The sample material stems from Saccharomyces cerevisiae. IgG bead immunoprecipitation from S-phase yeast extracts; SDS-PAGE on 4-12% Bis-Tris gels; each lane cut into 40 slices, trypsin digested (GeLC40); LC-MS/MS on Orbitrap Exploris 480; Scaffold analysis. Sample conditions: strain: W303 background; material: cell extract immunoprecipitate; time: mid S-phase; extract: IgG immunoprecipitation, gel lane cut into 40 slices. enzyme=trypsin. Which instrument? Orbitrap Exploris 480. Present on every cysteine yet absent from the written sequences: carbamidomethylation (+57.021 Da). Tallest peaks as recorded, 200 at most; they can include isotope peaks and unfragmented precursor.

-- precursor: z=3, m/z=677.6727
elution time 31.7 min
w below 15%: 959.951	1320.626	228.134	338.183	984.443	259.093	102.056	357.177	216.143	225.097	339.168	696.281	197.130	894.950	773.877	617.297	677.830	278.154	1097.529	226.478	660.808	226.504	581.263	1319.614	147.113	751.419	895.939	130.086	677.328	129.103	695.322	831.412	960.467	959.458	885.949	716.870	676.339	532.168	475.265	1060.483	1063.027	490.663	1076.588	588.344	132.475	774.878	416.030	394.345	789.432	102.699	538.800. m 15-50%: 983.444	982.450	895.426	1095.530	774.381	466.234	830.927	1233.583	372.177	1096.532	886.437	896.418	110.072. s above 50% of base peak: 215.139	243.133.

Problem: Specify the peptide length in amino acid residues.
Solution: Residues: 18.

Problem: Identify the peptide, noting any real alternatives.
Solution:
* LEEINLSHLSSLNDSTMK - confident, 99%

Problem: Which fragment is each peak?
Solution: a2 at 215.139, b2 at 243.133, y9 at 982.450, y8 at 895.426, y10 at 1095.530, b14-H2O++ at 774.381, y4 at 466.234, b3 at 372.177, y10 isotope at 1096.532, y16-NH3++ at 886.437, immonium H at 110.072, y12 isotope at 1320.626, int(IN) at 228.134, int(LSH) at 338.183, int(EE) at 259.093, immonium E at 102.056, int(EIN) at 357.177, a2 isotope at 216.143, int(SH) at 225.097, int(EIN-H2O) at 339.168, y16++ at 894.950, y14++ at 773.877, y2 at 278.154, y10 2nd isotope at 1097.529, y5 at 581.263, y12 at 1319.614, y1 at 147.113, y1-NH3 at 130.086, y1-H2O at 129.103, y17++ at 959.458, y16-H2O++ at 885.949, y13++ at 716.870, b14-H2O++ isotope at 774.878

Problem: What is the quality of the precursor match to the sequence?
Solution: Theoretical m/z 677.6736; mass error -1.4 ppm.

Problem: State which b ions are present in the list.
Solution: b2 and b3.

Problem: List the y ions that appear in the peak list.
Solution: y1, y2, y4, y5, y8, y9, y10, y12, y13, y14, y16 and y17.